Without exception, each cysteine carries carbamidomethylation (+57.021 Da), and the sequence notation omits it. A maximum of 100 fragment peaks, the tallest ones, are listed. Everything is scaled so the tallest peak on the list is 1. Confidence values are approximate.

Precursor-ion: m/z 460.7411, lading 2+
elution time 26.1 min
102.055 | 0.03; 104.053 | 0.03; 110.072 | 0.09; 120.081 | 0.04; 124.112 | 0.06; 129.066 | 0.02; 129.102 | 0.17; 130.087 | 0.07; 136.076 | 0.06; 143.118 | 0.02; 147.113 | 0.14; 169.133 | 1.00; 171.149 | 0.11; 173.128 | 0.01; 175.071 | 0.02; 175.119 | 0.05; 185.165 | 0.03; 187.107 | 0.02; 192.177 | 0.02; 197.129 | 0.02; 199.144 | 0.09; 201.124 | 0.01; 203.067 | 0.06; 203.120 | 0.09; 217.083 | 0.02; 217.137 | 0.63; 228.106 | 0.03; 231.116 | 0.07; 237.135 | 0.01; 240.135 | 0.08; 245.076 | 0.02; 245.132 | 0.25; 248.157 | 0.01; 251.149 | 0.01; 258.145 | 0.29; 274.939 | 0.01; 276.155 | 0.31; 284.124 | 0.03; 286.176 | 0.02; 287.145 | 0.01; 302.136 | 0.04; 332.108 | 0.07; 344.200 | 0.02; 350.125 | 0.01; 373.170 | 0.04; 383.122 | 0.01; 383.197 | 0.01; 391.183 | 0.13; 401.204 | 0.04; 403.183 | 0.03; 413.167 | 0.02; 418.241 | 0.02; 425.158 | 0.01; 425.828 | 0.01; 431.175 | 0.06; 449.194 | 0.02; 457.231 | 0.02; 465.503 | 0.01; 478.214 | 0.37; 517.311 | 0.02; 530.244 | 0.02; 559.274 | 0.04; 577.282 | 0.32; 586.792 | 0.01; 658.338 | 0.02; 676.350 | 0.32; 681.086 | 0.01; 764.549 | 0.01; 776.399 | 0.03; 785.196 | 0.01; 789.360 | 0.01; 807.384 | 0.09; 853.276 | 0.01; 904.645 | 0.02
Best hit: LMVVSDEK
Probability: 99%
Lower-ranked matches: none
Calculated monoisotopic mass: 919.4685 Da | Error: -0.9 ppm | Matched intensity: 67% | Bond coverage: 7 of 7 | Precursor neutral mass: 919.468 Da | Order not fixed by the main ion series: none
Identified fragments: 102.055 imm E; 104.053 imm M; 129.102 y1-H2O; 130.087 y1-NH3; 147.113 y1; 171.149 internal-VV-CO; 175.071 internal-SD-CO; 187.107 internal-VS; 199.144 internal-VV; 203.067 internal-SD; 203.120 internal-MV-CO; 217.083 internal-DE-CO; 217.137 a2; 231.116 internal-MV; 245.076 internal-DE; 245.132 b2; 258.145 y2-H2O; 276.155 y2; 284.124 internal-VSD-H2O; 286.176 internal-VVS; 302.136 internal-VSD; 332.108 internal-SDE; 344.200 b3; 373.170 y3-H2O; 391.183 y3; 401.204 internal-VVSD; 431.175 internal-VSDE; 478.214 y4; 559.274 y5-H2O; 577.282 y5; 658.338 y6-H2O; 676.350 y6; 807.384 y7

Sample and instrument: Sample conditions: run type: standard. Fragmentation used: HCD. The peptides are synthetic standards.